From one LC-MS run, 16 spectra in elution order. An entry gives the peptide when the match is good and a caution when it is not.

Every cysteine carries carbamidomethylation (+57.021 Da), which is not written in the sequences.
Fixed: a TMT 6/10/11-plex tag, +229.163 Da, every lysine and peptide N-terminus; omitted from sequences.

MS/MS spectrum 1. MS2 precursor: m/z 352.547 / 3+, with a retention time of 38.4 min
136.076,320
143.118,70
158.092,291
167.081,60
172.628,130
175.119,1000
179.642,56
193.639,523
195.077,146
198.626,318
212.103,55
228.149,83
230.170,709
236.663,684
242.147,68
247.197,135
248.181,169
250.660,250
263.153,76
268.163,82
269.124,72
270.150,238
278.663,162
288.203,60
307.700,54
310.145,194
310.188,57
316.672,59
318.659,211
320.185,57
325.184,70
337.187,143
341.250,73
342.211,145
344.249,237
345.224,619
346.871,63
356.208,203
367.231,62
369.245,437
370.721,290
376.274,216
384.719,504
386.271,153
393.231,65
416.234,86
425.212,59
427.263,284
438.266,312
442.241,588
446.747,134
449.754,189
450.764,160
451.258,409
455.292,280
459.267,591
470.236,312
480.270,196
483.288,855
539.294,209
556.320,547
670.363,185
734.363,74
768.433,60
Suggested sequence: RNPNGIR
Certainty: very high
Not ruled out: nothing close
Precursor neutral mass: 1054.619 Da
Assigned peaks: y1-NH3 158.092, y1 175.119, b1++ 193.639, internal NP 212.103, intact tag 230.170, b2-NH3++ 242.147, b2++ 250.660, internal PNG 269.124, y5-NH3++ 270.150, y5++ 278.663, y2 288.203, y3 345.224, p-NH3+++ 346.871, b4++ 356.208, b5++ 384.719, b1 386.271, y4-NH3 442.241, y4 459.267, b2-NH3 483.288, y5-NH3 539.294, y5 556.320, y6 670.363, b5 768.433

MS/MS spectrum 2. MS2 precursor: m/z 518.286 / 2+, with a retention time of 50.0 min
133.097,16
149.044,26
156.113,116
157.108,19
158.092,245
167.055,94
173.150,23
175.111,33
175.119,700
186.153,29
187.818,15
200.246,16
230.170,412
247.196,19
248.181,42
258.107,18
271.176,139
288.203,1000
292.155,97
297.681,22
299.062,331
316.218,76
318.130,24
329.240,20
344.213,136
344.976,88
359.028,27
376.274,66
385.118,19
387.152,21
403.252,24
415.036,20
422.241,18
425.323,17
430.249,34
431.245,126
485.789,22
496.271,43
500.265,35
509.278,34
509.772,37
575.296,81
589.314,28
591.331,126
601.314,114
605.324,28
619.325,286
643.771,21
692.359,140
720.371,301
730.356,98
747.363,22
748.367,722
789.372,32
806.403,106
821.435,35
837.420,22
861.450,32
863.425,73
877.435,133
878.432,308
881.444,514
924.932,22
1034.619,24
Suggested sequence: NSSTEIR
Certainty: high
Not ruled out: nothing close
Precursor neutral mass: 1034.557 Da
Assigned peaks: y1-H2O 157.108, y1-NH3 158.092, y1 175.119, intact tag 230.170, y2-NH3 271.176, y2 288.203, a1 316.218, internal STE 318.130, b1 344.213, a2 403.252, b2 431.245, b3-H2O 500.265, p-H2O++ 509.278, p-NH3++ 509.772, a4 591.331, b4-H2O 601.314, y5 605.324, b4 619.325, y6 692.359, a5 720.371, b5-H2O 730.356, b5 748.367, b6 861.450

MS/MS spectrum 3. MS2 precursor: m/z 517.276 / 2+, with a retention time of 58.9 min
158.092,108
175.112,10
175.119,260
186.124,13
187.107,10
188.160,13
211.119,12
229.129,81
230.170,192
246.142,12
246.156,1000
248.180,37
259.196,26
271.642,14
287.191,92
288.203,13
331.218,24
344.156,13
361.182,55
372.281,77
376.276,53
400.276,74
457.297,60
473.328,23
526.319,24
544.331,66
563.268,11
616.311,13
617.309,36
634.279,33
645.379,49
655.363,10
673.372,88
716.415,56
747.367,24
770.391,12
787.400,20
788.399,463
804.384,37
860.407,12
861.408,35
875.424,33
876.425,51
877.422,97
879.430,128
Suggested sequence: GIGSEDAR
Certainty: very high
Not ruled out: nothing close
Precursor neutral mass: 1032.537 Da
Assigned peaks: y1-NH3 158.092, y1 175.119, y2-NH3 229.129, intact tag 230.170, y2 246.156, a1 259.196, b1 287.191, y3-NH3 344.156, y3 361.182, a2 372.281, b2 400.276, b3 457.297, b4-H2O 526.319, b4 544.331, y6 634.279, a5 645.379, b5-H2O 655.363, b5 673.372, y7 747.367, b6-H2O 770.391, b6 788.399

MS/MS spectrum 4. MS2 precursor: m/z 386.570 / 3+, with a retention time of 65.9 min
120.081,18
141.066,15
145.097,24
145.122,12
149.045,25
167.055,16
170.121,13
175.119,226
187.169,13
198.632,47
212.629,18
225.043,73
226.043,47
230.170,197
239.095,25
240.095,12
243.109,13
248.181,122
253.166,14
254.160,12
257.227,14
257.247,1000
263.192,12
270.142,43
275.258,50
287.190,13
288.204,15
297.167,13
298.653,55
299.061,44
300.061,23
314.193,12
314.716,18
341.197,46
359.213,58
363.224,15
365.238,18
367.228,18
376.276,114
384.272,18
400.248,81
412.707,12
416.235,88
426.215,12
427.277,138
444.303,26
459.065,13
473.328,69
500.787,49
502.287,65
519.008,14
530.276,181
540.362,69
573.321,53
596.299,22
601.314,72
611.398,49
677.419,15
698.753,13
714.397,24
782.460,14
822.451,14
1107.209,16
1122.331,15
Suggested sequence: ENGALRLR
Certainty: very high
Not ruled out: nothing close
Precursor neutral mass: 1156.688 Da
Assigned peaks: y1 175.119, intact tag 230.170, internal NGA 243.109, y2 288.204, y5++ 314.716, b1 359.213, y7++ 400.248, y3-NH3 427.277, y3 444.303, a3 502.287, b3 530.276, y4-NH3 540.362, a4 573.321, b4 601.314, y5-NH3 611.398, b5 714.397, y7-NH3 782.460

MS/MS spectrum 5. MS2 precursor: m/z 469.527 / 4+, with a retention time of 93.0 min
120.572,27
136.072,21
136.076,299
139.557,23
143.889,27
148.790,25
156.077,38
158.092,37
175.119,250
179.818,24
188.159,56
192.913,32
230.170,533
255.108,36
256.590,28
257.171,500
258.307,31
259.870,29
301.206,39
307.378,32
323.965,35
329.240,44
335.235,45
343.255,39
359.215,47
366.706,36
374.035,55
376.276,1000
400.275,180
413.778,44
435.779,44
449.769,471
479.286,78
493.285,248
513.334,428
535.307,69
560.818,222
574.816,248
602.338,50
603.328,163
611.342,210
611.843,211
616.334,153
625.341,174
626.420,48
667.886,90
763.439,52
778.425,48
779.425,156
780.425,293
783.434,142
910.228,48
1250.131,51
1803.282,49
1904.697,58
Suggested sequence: VALRNDSYTLHK
Certainty: very high
Not ruled out: nothing close
Precursor neutral mass: 1874.079 Da
Assigned peaks: imm Y 136.076, intact tag 230.170, y2++ 257.171, b1 329.240, b4++ 335.235, y1 376.276, b2 400.275, b6++ 449.769, b7++ 493.285, y2 513.334, b8++ 574.816, b9-H2O++ 616.334, b9++ 625.341, y3 626.420

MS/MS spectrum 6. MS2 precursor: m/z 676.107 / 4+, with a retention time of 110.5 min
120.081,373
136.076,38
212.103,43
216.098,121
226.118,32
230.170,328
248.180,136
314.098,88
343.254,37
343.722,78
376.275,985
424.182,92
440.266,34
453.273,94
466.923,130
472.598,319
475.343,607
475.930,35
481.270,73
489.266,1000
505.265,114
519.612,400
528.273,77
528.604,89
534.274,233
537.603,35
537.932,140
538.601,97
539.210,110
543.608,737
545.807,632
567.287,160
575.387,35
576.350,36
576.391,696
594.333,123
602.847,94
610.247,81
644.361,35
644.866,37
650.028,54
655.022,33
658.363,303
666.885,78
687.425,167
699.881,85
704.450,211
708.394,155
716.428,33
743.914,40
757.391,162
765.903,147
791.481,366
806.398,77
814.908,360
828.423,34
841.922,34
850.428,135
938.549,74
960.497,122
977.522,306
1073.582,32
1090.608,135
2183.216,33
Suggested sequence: IYRAEDIPQM(+15.99)DDAFSQTVK
Certainty: high
Not ruled out: nothing close
Precursor neutral mass: 2700.399 Da
Assigned peaks: imm F 120.081, imm Y 136.076, internal SQ 216.098, internal PQ 226.118, intact tag 230.170, b1 343.254, y4-H2O++ 343.722, y1 376.275, y2 475.343, b6++ 489.266, b7++ 545.807, y3 576.391, b8++ 594.333, b9++ 658.363, y4-NH3 687.425, y4 704.450, b4-NH3 716.428, y5 791.481, y12++ 806.398, y6 938.549, b6-NH3 960.497, b6 977.522, b7-NH3 1073.582, b7 1090.608

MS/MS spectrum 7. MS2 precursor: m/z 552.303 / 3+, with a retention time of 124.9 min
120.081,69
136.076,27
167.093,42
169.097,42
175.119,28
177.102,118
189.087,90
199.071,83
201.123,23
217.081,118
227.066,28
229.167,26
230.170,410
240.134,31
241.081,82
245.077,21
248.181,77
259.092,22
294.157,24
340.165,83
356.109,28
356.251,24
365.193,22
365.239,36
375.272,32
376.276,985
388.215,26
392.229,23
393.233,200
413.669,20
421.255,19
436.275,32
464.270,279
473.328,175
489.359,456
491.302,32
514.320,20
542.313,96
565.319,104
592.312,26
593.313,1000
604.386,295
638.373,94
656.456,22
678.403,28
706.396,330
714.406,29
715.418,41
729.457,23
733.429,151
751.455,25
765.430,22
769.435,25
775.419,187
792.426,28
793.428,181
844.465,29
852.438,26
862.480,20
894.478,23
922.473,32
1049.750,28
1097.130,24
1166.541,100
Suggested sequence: YAELSEEDLK
Certainty: very high
Not ruled out: nothing close
Precursor neutral mass: 1653.887 Da
Assigned peaks: imm Y 136.076, internal SE-CO 189.087, internal SE-H2O 199.071, internal LS 201.123, internal SE 217.081, internal ED-H2O 227.066, intact tag 230.170, internal EE-H2O 241.081, internal ED 245.077, internal EE 259.092, a1 365.239, y1 376.276, b1 393.233, a2 436.275, b2 464.270, y2 489.359, a3 565.319, b3 593.313, y3 604.386, a4 678.403, b4 706.396, y4-H2O 715.418, y4 733.429, a5 765.430, b5-H2O 775.419, b5 793.428, y5-H2O 844.465, a6 894.478, b6 922.473, b8 1166.541

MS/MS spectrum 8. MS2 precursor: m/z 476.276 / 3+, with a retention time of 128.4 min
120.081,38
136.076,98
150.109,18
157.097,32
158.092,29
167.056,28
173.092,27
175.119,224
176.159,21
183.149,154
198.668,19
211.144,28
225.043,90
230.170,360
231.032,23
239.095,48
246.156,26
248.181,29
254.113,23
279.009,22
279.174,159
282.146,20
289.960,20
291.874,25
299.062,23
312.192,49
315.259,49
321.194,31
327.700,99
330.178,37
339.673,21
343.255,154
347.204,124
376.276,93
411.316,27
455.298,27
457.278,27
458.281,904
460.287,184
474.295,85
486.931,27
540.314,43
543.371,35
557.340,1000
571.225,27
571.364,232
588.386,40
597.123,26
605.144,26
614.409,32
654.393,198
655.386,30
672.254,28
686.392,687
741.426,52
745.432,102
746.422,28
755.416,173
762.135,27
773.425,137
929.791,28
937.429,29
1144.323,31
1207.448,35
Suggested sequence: LDIDSPPITAR
Certainty: very high
Not ruled out: nothing close
Precursor neutral mass: 1425.806 Da
Assigned peaks: y1-NH3 158.092, internal TA 173.092, y1 175.119, internal PI-CO 183.149, internal PI 211.144, intact tag 230.170, y2 246.156, y5++ 279.174, internal SPP 282.146, internal PIT 312.192, a1 315.259, y6++ 327.700, y3-NH3 330.178, b1 343.255, y3 347.204, b2 458.281, y4 460.287, y5-NH3 540.314, a3 543.371, y5 557.340, b3 571.364, y6 654.393, b4 686.392, y7 741.426, a5 745.432, b5-H2O 755.416, b5 773.425

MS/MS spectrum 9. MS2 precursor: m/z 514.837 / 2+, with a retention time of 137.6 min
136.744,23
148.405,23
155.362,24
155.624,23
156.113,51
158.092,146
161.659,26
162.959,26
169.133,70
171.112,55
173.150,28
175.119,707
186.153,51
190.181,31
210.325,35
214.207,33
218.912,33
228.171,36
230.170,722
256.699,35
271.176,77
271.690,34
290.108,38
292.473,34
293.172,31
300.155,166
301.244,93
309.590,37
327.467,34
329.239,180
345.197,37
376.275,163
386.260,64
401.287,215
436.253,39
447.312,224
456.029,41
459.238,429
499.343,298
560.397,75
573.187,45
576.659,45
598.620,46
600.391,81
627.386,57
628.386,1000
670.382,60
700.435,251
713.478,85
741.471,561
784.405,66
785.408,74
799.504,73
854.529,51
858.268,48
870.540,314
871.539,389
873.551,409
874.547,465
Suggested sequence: VGLELLR
Certainty: high
Not ruled out: nothing close
Precursor neutral mass: 1027.659 Da
Assigned peaks: y1-NH3 158.092, internal GL 171.112, y1 175.119, intact tag 230.170, y2-NH3 271.176, internal GLE 300.155, a1 301.244, b1 329.239, b2 386.260, y3 401.287, b3 499.343, a4 600.391, b4 628.386, y6 700.435, a5 713.478, b5 741.471

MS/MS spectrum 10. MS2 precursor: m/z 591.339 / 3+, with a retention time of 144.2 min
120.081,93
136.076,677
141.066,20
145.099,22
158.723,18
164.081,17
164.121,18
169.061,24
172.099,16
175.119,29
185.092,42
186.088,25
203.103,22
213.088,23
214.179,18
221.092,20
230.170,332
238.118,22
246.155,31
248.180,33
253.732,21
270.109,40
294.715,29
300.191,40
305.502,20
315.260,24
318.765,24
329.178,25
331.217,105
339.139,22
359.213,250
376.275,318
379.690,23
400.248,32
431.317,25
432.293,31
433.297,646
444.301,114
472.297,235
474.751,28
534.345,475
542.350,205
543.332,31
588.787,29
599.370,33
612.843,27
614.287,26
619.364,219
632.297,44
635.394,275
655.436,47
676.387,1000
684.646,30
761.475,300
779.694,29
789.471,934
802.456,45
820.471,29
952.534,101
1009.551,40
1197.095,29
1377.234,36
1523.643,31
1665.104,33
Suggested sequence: EIFGLYGQTTGK
Certainty: very high
Not ruled out: nothing close
Precursor neutral mass: 1770.995 Da
Assigned peaks: imm F 120.081, imm Y 136.076, internal TT-H2O 185.092, internal GQ 186.088, internal TT 203.103, internal YG 221.092, intact tag 230.170, a1 331.217, b1 359.213, y1 376.275, y2 433.297, a2 444.301, b2 472.297, y3 534.345, b3 619.364, y4 635.394, b4 676.387, a5 761.475, b5 789.471, y6-H2O 802.456, y6 820.471, b6 952.534, b7 1009.551

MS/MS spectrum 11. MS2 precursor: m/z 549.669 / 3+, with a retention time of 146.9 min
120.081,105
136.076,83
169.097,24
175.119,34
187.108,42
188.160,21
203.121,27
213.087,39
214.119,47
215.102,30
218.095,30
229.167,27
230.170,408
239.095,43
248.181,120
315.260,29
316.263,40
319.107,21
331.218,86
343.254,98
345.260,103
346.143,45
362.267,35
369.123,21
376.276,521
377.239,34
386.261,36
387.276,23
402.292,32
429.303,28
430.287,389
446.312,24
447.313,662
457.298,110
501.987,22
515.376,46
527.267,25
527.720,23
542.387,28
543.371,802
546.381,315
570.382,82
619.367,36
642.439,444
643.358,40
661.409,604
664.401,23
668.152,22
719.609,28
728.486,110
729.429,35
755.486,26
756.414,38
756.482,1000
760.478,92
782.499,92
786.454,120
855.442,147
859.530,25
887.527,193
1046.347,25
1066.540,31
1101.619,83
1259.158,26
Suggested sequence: TVIVNMVDVAK
Certainty: very high
Not ruled out: nothing close
Precursor neutral mass: 1645.985 Da
Assigned peaks: internal VD-CO 187.108, internal VN 214.119, internal VD 215.102, intact tag 230.170, b1 331.218, internal MVD 346.143, y1 376.276, a2 402.292, y2-H2O 429.303, b2 430.287, y2 447.313, a3 515.376, b3 543.371, y3 546.381, b4 642.439, y4 661.409, a5 728.486, b5 756.482, y5 760.478, a6 859.530, b6 887.527, b8 1101.619

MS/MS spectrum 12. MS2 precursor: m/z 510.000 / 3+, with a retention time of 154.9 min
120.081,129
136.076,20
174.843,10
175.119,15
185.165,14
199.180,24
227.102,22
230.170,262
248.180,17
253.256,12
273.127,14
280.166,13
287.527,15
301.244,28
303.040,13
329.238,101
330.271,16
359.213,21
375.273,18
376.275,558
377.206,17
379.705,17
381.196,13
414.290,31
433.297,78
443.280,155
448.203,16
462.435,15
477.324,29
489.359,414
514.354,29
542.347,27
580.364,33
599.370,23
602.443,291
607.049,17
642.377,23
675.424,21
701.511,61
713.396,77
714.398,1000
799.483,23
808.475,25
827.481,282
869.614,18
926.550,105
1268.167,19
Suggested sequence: VNVGDIVIIK
Certainty: very high
Not ruled out: nothing close
Precursor neutral mass: 1526.978 Da
Assigned peaks: intact tag 230.170, a1 301.244, b1 329.238, y1 376.275, b2 443.280, y2 489.359, a3 514.354, b3 542.347, b4 599.370, y3 602.443, y4 701.511, b5 714.398, a6 799.483, b6 827.481, b7 926.550

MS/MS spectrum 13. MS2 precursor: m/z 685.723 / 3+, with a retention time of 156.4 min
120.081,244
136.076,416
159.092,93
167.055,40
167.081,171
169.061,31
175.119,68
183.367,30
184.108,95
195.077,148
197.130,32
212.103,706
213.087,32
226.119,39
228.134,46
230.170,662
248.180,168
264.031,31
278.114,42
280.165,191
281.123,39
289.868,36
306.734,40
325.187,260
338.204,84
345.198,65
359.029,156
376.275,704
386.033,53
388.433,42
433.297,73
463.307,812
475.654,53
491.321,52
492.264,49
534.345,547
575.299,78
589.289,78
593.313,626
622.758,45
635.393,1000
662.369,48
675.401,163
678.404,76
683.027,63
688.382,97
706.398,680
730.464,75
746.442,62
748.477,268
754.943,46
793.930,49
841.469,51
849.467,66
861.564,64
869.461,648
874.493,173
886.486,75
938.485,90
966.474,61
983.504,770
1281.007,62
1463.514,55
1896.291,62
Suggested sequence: DFTIYNPNLLTASK
Certainty: very high
Not ruled out: nothing close
Precursor neutral mass: 2054.147 Da
Assigned peaks: imm F 120.081, imm Y 136.076, internal NP-CO 184.108, internal NP 212.103, internal NL 228.134, intact tag 230.170, internal YN 278.114, internal PNL 325.187, b1 345.198, y1 376.275, y2 463.307, b2 492.264, y3 534.345, b3-H2O 575.299, b3 593.313, y4 635.393, a4 678.404, b4-H2O 688.382, b4 706.398, y5-H2O 730.464, y5 748.477, a5 841.469, y6 861.564, b5 869.461, b6-NH3 966.474, b6 983.504

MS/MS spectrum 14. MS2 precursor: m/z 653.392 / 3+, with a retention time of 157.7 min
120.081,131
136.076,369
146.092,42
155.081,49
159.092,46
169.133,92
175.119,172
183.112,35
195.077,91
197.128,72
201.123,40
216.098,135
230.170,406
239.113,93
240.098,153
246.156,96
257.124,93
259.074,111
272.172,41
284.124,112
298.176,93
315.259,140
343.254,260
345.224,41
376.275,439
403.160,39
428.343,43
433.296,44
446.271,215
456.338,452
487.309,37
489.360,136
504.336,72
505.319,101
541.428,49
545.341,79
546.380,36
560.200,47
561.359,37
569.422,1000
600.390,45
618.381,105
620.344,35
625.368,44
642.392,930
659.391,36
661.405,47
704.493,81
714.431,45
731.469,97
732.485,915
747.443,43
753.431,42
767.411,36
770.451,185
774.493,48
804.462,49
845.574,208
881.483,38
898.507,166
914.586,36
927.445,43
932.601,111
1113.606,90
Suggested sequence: ILLYISQQQPVTVAR
Certainty: very high
Not ruled out: nothing close
Precursor neutral mass: 1957.154 Da
Assigned peaks: imm Y 136.076, internal PV-CO 169.133, y1 175.119, internal IS-H2O 183.112, internal PV 197.128, internal IS 201.123, internal SQ 216.098, intact tag 230.170, y2 246.156, internal QQ 257.124, internal PVT 298.176, a1 315.259, b1 343.254, y3 345.224, a2 428.343, y4 446.271, b2 456.338, a3 541.428, y5 545.341, b3 569.422, y6-NH3 625.368, y6 642.392, a4 704.493, b4 732.485, y7-NH3 753.431, y7 770.451, b5 845.574, y8-NH3 881.483, y8 898.507, b6-H2O 914.586, b6 932.601, y10 1113.606

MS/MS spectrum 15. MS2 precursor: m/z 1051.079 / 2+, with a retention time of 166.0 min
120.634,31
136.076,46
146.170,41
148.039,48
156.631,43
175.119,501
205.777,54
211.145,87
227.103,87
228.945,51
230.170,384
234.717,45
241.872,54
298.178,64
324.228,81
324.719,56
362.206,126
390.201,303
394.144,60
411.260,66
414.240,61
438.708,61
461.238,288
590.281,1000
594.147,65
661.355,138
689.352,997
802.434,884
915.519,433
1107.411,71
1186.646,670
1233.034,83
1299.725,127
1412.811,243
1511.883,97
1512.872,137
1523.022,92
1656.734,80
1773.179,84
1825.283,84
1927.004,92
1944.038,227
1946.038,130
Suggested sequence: CAEVIIPLLSSVNVSDR
Certainty: very high
Not ruled out: nothing close
Precursor neutral mass: 2100.143 Da
Assigned peaks: y1 175.119, internal IP 211.145, intact tag 230.170, internal IIP 324.228, a1 362.206, b1 390.201, internal PLLS 411.260, b2 461.238, b3 590.281, a4 661.355, b4 689.352, b5 802.434, b6 915.519, y11 1186.646, y12 1299.725, b11 1412.811, b12 1511.883

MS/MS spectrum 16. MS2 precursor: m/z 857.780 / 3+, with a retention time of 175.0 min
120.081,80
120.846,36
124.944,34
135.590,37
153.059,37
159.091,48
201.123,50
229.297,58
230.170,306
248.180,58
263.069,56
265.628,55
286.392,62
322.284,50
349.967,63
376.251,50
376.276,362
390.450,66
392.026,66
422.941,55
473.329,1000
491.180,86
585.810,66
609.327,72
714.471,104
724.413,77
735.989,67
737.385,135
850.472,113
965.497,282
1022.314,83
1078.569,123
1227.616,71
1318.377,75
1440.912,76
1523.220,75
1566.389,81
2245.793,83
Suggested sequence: MFTAGIDLMDM(+15.99)ASDILQPK
Certainty: low
Not ruled out: MFTAGIDLM(+15.99)DMASDILQPK - very low
Same sequence; the site is what is uncertain.
Precursor neutral mass: 2570.318 Da
Assigned peaks under the best match: imm F 120.081, intact tag 230.170, internal DM(+15.99) 263.069, y1 376.276, y2 473.329, b3 609.327, y4 714.471, b5 737.385, b6 850.472, b7 965.497

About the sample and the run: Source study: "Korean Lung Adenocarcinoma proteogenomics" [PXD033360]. The origin of the sample is Homo sapiens. Sample details: material: lung tissue; clinical group: never-smoker lung adenocarcinoma without EGFR or ALK alteration; extract: tryptic peptides, high-pH reversed-phase fraction, global proteome; fraction: 12. Digested with trypsin. Acquisition details: instrument Q Exactive, fragmentation HCD.